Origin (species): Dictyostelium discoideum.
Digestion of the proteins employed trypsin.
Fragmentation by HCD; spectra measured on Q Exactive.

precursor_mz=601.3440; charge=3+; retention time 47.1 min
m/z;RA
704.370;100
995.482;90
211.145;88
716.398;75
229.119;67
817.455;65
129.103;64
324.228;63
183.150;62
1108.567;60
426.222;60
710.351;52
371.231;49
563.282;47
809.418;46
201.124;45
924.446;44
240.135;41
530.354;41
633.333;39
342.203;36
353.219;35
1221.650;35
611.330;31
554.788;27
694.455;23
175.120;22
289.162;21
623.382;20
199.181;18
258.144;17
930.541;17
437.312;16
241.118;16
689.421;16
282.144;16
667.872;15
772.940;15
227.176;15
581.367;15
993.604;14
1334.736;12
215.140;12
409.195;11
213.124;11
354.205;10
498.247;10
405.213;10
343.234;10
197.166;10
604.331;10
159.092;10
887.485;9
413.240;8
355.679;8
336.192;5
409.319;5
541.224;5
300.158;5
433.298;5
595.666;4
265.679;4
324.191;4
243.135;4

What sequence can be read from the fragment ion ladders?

From precursor m/z 601.3440 and charge 3+, the neutral mass comes to 1801.010 Da.

From a start of water plus a proton (19.018), the y ions read from the C-terminal end:
y1 175.120: +156.102 = R
y2 289.162: +114.042 = N
y3 426.222: +137.060 = H
y4 563.282: +137.060 = H
y5 710.351: +147.069 = F
y6 809.418: +99.067 = V
y7 924.446: +115.028 = D
y8 995.482: +71.036 = A
y9 1108.567: +113.085 = L/I
y10 1221.650: +113.083 = L/I
y11 1334.736: +113.086 = L/I
Beyond the last y ion, up to the whole peptide (MH+): 467.28 = a gap (residues unknown)

In the b series, reading runs from the N-terminus and begins at a proton (1.007):
b2 258.144: +257.137 = a gap, perhaps E + K, or R + T
b3 371.231: +113.087 = L/I
b5 581.367: +210.136 = a gap, perhaps L/I + P
b6 694.455: +113.088 = L/I
b? 993.604: +299.149 = a gap, perhaps L/I + W

Across the two ladders, b 371.231 to the complement of y 1334.736: 97.06 = P

Reading, N- to C-terminus: <257.137>LPLLLADVFHHNR (unresolved stretches are given as masses). Read L as L or I.

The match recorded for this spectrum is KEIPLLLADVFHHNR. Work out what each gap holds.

257.137 Da is KE, whose residues add up to 257.138.
Total: 1801.000 Da calculated, 1801.010 Da from the precursor.

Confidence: high, 99%
Annotation:
| m/z | ion |
|---|---|
| 175.120 | y1 |
| 289.162 | y2 |
| 426.222 | y3 |
| 563.282 | y4 |
| 282.144 | y4++ |
| 710.351 | y5 |
| 355.679 | y5++ |
| 809.418 | y6 |
| 405.213 | y6++ |
| 924.446 | y7 |
| 995.482 | y8 |
| 498.247 | y8++ |
| 1108.567 | y9 |
| 554.788 | y9++ |
| 1221.650 | y10 |
| 611.330 | y10++ |
| 1334.736 | y11 |
| 667.872 | y11++ |
| 716.398 | y12++ |
| 772.940 | y13++ |
| 258.144 | b2 |
| 371.231 | b3 |
| 581.367 | b5 |
| 694.455 | b6 |
| 993.604 | b9 |
| 409.195 | y3-NH3 |
| 240.135 | b2-H2O |
| 241.118 | b2-NH3 |
| 353.219 | b3-H2O |
| 354.205 | b3-NH3 |
| 343.234 | a3 |
| 595.666 | parent-NH3+++ |
| 183.150 | int IP-CO |
| 199.181 | int LL-CO |
| 211.145 | int IP |
| 215.140 | int EI-CO |
| 227.176 | int LL |
| 243.135 | int EI |
| 300.158 | int LAD |
| 324.228 | int IPL |
| 413.240 | int LLAD |
| 437.312 | int IPLL |
| 623.382 | int PLLLAD |